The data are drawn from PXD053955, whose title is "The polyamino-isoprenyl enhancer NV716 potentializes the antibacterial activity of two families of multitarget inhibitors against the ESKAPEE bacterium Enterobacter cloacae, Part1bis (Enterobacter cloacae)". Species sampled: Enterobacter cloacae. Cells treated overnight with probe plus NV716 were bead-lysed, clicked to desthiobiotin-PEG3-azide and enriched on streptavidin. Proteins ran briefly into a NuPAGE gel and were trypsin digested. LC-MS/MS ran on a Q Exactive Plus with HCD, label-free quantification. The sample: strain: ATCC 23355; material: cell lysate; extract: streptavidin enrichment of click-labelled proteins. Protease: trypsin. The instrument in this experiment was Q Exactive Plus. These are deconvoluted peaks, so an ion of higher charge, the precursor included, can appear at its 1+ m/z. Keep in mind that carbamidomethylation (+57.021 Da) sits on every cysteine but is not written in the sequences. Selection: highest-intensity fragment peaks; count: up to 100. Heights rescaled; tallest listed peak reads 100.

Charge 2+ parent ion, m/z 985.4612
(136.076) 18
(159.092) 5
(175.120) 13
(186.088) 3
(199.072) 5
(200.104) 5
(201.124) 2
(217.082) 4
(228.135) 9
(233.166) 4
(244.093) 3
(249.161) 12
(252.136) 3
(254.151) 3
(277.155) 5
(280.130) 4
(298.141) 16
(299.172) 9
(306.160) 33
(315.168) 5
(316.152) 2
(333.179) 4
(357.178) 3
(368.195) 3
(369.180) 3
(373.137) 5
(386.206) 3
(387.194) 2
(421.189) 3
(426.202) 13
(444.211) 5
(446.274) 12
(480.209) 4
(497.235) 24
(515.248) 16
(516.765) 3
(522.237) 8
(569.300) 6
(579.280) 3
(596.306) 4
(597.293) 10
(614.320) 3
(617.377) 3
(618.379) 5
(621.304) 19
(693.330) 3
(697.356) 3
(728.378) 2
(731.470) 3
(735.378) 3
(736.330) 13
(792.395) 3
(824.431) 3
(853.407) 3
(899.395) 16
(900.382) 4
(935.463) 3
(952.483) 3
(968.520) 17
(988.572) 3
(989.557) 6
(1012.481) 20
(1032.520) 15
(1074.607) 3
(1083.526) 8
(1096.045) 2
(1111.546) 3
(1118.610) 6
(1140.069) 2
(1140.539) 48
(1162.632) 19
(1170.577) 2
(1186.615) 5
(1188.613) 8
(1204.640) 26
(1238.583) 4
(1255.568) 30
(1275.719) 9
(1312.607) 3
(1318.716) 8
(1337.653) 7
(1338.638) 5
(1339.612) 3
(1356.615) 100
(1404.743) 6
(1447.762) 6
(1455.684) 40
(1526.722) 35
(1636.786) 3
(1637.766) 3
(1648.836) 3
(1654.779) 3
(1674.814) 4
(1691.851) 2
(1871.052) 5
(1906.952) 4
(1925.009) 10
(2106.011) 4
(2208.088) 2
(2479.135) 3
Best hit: ESVQAVTDGALYDVTDMR
Confidence: very high, 99%
Mods: none
Molecular formula: C82H132N22O32S
Monoisotopic mass: 1968.9099 Da
Error: -1.0 ppm
Intensity explained: 64%
Cleavages seen: 16 of 17
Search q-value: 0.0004
Peak identities:
imm. Y: 136.076
y1: 175.120
b2-H2O: 199.072
int. QA: 200.104
int. VT: 201.124
b2: 217.082
int. VQ: 228.135
int. DGA: 244.093
int. LY-CO: 249.161
int. LY: 277.155
b3-H2O: 298.141
int. VQA: 299.172
y2: 306.160
int. SVQ: 315.168
b3: 316.152
int. DGAL: 357.178
int. SVQA: 386.206
y3: 421.189
b4-H2O: 426.202
b4: 444.211
b5-H2O: 497.235
b5: 515.248
y4: 522.237
b6-H2O: 596.306
b6-NH3: 597.293
b6: 614.320
y5: 621.304
b7-H2O: 697.356
y6: 736.330
y7: 899.395
y8: 1012.481
y9: 1083.526
y10: 1140.539
y11: 1255.568
y12: 1356.615
y13: 1455.684
y14: 1526.722
y15-NH3: 1637.766
y15: 1654.779